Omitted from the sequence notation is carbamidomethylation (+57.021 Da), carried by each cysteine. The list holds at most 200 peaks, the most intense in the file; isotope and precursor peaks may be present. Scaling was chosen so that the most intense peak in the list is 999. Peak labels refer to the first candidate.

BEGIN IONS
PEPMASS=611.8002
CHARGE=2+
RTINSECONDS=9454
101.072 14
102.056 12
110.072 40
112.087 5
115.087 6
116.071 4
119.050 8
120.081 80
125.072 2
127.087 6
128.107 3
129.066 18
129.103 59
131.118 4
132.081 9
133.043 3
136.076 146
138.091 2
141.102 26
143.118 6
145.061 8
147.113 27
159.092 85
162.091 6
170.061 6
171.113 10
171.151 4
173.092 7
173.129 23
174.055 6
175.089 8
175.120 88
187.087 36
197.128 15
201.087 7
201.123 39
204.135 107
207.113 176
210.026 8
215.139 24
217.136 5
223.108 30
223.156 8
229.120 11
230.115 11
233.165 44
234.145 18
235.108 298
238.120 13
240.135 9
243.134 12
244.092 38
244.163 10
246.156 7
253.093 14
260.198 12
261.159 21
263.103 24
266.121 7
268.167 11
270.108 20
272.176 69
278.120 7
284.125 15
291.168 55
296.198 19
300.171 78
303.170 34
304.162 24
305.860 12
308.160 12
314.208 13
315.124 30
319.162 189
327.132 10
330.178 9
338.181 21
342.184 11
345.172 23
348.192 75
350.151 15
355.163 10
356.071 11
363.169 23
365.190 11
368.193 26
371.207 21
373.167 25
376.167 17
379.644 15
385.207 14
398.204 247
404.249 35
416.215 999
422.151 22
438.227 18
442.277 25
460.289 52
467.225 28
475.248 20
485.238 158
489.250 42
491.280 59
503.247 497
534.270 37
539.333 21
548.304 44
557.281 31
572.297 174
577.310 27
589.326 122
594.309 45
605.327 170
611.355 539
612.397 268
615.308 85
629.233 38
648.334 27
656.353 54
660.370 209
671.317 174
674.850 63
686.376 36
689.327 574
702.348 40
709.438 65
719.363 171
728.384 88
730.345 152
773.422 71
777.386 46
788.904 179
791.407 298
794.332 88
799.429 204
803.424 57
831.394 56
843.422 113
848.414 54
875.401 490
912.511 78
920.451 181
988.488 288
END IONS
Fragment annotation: 416.215 is y(4) | 689.327 is y(6) | 503.247 is y(5) | 875.401 is y(7) | 235.108 is b(2) | 988.488 is y(8) | 398.204 is y(4)-H2O | 319.162 is y(3) | 207.113 is a(2) | 671.317 is y(6)-H2O | 485.238 is y(5)-H2O | 136.076 is immonium Y | 204.135 is y(2) | 159.092 is immonium W | 300.171 is internal-LW | 348.192 is b(3) | 272.176 is internal-LW-CO | 129.103 is y(1)-H2O | 534.270 is b(4) | 147.113 is y(1) | 373.167 is internal-WW | 345.172 is internal-WW-CO | 371.207 is internal-ALW | 270.108 is internal-PN(+0.98)G | 330.178 is b(3)-H2O
Proposed peptides:
1. YALWWSPN(+0.98)GK - 0.98
Modified residues: deamidation on N8
Molecular formula: C60H79N13O15
Error: +3.3 ppm
Intensity explained: 47%
Observed mass: 1221.586 Da
Order not fixed by the main ion series: Y1-A2

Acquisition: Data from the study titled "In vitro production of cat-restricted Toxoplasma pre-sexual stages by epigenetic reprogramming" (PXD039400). Species listed for the study: Homo sapiens and Toxoplasma gondii RH. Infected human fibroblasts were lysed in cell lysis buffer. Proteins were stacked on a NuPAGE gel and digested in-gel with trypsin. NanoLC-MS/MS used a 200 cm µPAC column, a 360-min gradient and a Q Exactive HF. The sample: strain: RH AP2XII-1 mAID / AP2XI-2 mAID; material: infected human foreskin fibroblast cells; genotype: AP2XII-1 and AP2XI-2 conditional double knockdown (auxin-inducible degron); treatment: indole-3-acetic acid (AP2 depletion); time: 48 h; medium: DMEM with 10% fetal bovine serum. Digested with trypsin. Measured on Q Exactive HF.